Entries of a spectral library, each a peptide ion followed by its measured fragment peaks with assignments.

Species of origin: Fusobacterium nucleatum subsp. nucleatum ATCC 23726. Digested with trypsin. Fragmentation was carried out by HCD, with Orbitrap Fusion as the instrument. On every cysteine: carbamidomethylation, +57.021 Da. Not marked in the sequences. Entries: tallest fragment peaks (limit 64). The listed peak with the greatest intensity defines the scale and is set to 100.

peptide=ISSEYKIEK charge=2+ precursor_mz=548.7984
110.071,11|120.081,47|129.102,100 = y(1)-H2O|130.086,24 = y(1)-NH3|136.076,16 = immonium Y
143.082,7|147.113,42 = y(1)|161.092,10|173.129,36 = a(2)|175.072,8
175.119,11|185.165,8|187.144,17|189.087,15|199.181,39
201.124,21 = b(2)|217.082,10|221.129,8|227.176,7|235.119,6
240.135,8|240.171,10|251.151,6|258.145,10 = y(2)-H2O|276.156,8 = y(2)
286.104,9 = internal SSE-H2O|292.166,27|304.115,14 = internal SSE|310.177,19|318.145,6
389.241,11 = y(3)|397.257,9|417.258,8|435.200,9|439.184,13
448.741,9 = y(7) 2+|459.223,8|467.178,11 = internal SSEY|484.325,7|492.257,17 = y(8) 2+
517.336,11 = y(4)|530.343,13|584.232,10|612.228,18|621.326,14
658.401,18|680.399,20 = y(5)|697.316,7|708.359,19 = b(6)|725.313,16
750.369,7|759.449,22|802.394,8|803.399,9|809.442,11 = y(6)
837.401,11|867.412,13|871.418,32|886.428,7|896.474,24 = y(7)
906.518,15|917.439,9|983.507,46 = y(8)|1013.540,8
Estimated probability: 99%

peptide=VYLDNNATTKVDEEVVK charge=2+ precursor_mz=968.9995
173.453,21|175.119,6|228.171,8 = y(2)-H2O|229.093,7 = internal NN|229.119,8 = internal LD
230.077,8 = internal DN|235.144,100 = a(2)|246.181,50 = y(2)|249.160,14 = internal YL-CO|263.139,85 = b(2)
277.155,9 = internal YL|315.134,7|343.162,7 = internal LDN|345.250,12 = y(3)|358.161,6 = internal EEV
374.119,15 = internal DEE|376.223,7 = b(3)|392.181,14 = internal YLD|415.157,9 = internal DNNA|473.187,21 = internal VDEE
474.292,13 = y(4)|491.250,6 = b(4)|524.247,8|528.241,8|538.814,9
572.255,10|601.283,10|603.334,28 = y(5)|700.350,9 = y(6)-H2O|702.320,12
718.361,31 = y(6)|723.873,9 = y(13) 2+|724.374,9 = y(13) 2+ 13C|781.386,10 = y(14) 2+|799.417,9 = y(7)-H2O
801.396,11|803.377,10|817.427,30 = y(7)|829.415,7 = y(15)-NH3 2+|837.929,16 = y(15) 2+
841.399,11|844.415,8|874.409,7|900.468,6|902.445,12
919.458,12 = y(16) 2+|945.521,19 = y(8)|960.477,8 = precursor-NH3 2+|973.476,6|974.465,7 = b(9)-H2O
1046.568,24 = y(9)|1059.590,8|1072.536,7|1076.618,22|1147.617,34 = y(10)
1218.652,20 = y(11)|1332.689,13 = y(12)|1334.659,9 = b(12)|1446.730,9 = y(13)|1537.778,9
1544.739,6 = y(14)-NH3|1561.762,12 = y(14)|1592.730,8 = b(14)|1674.836,10 = y(15)
Estimated probability: 99%

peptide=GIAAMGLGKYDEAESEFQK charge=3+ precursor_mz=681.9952
159.092,21|171.113,95 = b(2)|173.451,47|181.097,14|186.124,50 = internal GK
197.129,15|203.085,9 = internal AM|208.108,21|209.092,14|211.144,10
217.082,12 = internal ES|240.135,9|242.150,100 = b(3)|244.166,44|257.161,18 = y(2)-H2O
258.145,36 = y(2)-NH3|260.107,18 = internal AMG|275.172,19 = y(2)|276.134,18 = internal FQ|280.166,10
285.193,16 = a(4)|313.188,22 = b(4)|326.172,24|331.144,22 = internal AAMG|338.135,10
338.220,9|345.196,9|392.172,10|416.234,10|422.241,33 = y(3)
454.303,16|490.241,9|496.220,10|505.254,12|534.232,9
551.283,11 = y(4)|576.293,12|634.319,10|638.316,37 = y(5)|677.341,22
715.826,10 = y(12) 2+|736.327,11|763.363,9 = y(13)-H2O 2+|767.359,17 = y(6)|787.875,10
795.390,12|800.416,10|800.876,24 = y(14) 2+|801.375,27 = y(14) 2+ 13C|833.432,19
838.396,22 = y(7)|866.401,10 = y(15) 2+|904.466,23|937.435,9 = y(17) 2+|964.439,14
967.438,19 = y(8)|1005.516,14|1007.478,18|1082.463,30 = y(9)|1102.568,10
1103.573,11|1228.511,12 = y(10)-NH3|1245.527,52 = y(10)|1430.643,21 = y(12)
Estimated probability: 99%

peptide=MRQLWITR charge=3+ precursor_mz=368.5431
104.053,6 = immonium M|112.087,5 = immonium R-NH3|115.087,4|116.071,4|120.081,15
129.103,6|130.065,52|130.087,6|132.081,12|132.102,10
136.076,16|144.077,4|147.113,7|157.109,9 = y(1)-H2O|158.093,12 = y(1)-NH3
159.092,100 = immonium W|169.076,4|170.060,13|175.119,39 = y(1)|187.087,10
187.145,5 = internal IT-CO|197.129,4 = internal IT-H2O|211.087,4|215.140,4 = internal IT|229.101,3
231.113,4|232.141,3|239.082,3|254.162,5|259.141,17 = y(2)-NH3
264.175,10|271.123,32 = b(2)-NH3|272.177,6|276.168,31 = y(2)|278.173,14
279.157,3|288.150,36 = b(2)|294.182,3|296.184,4|305.176,7
312.684,4|313.163,5|321.197,10|326.681,3|335.194,11
353.231,3|370.257,4|371.241,3 = y(3)-H2O|381.273,5|388.214,12 = a(3)
389.252,44 = y(3)|399.182,6 = b(3)-NH3|409.268,7|414.237,9|416.209,28 = b(3)
484.272,4|501.298,27 = a(4)|503.297,3|510.316,4|529.293,11 = b(4)
538.312,10|575.332,8 = y(4)|652.355,9|687.378,4
Estimated probability: 99%

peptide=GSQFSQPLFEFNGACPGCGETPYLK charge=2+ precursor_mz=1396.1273
173.129,12|173.453,100|183.149,13|211.144,18|216.098,12
218.150,9|233.128,11|238.083,10|255.109,17 = b(3)-H2O|260.198,18 = y(2)
261.124,19|273.120,21 = b(3)|277.118,10|307.105,10|345.157,14 = internal SQF-H2O
358.213,16 = internal PLF|363.166,11 = internal SQF|374.208,20 = internal PYL|382.210,11|388.256,14
410.205,13|420.189,18 = b(4)|427.231,24|446.244,17|481.279,9
487.256,25 = internal PLFE|489.207,9 = b(5)-H2O|495.294,13|501.178,14 = internal PGCGE|507.221,10 = b(5)
512.320,14|520.314,63 = y(4)|523.288,17|540.315,28|584.215,18
588.372,37|597.338,9|602.225,20 = internal PGCGET|617.268,11 = b(6)-H2O|621.362,22 = y(5)
634.320,14|636.373,11|653.400,13|679.379,12|687.441,10
696.407,12|744.462,33|762.257,9|792.462,13|807.426,16 = y(7)
809.491,20|857.547,22|878.511,13|967.455,9 = y(8)|975.422,8
991.599,13|1024.480,13 = y(9)|1080.640,17|1103.522,11 = b(10)-H2O|1121.531,93 = b(10)
1281.564,18 = y(11)|1400.699,10|1409.623,15 = y(13)|1523.664,10 = y(14)
Estimated probability: 99%